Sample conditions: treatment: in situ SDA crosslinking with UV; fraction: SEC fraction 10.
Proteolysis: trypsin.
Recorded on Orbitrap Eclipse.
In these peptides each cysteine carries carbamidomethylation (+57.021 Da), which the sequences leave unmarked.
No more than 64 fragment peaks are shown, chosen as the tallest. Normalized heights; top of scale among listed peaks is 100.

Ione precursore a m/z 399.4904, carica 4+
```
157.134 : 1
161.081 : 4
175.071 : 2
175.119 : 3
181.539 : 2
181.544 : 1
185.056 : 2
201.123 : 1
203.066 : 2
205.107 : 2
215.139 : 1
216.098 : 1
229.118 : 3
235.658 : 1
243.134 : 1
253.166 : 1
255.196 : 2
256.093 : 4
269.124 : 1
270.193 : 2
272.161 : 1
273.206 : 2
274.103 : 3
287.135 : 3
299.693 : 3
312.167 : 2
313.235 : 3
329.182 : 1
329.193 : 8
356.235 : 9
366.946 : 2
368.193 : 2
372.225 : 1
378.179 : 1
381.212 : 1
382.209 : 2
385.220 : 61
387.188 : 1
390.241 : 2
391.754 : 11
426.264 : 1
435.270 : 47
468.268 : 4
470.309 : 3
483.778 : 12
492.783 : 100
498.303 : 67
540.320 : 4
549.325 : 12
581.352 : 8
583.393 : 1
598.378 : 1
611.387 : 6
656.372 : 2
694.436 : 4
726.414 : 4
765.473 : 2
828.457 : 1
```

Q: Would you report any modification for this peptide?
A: No modification to report.

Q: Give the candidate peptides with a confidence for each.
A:
1. RIDILDSALLRPGR, near certain

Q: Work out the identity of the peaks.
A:
mz,ion
175.119,y1+
329.193,y3+
598.378,y5+
299.693,y5++
356.235,y6++
391.754,y7++
435.270,y8++
492.783,y9++
549.325,y10++
270.193,b2+
385.220,b3+
498.303,b4+
611.387,b5+
726.414,b6+
312.167,y3-NH3+
468.268,y4-NH3+
581.352,y5-NH3+
694.436,y6-NH3+
765.473,y7-NH3+
426.264,y8-H2O++
483.778,y9-H2O++
540.320,y10-H2O++
253.166,b2-NH3+
368.193,b3-NH3+
470.309,a4+
583.393,a5+
175.071,int. DS-CO
185.056,int. DS-H2O
201.123,int. ID-CO
203.066,int. DS
229.118,int. ID
256.093,int. DSA-H2O
272.161,int. SAL
274.103,int. DSA
387.188,int. LDSA

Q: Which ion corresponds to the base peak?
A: The peak at m/z 492.783 is y9++: the last 9 residues (DSALLRPGR), charge 2+.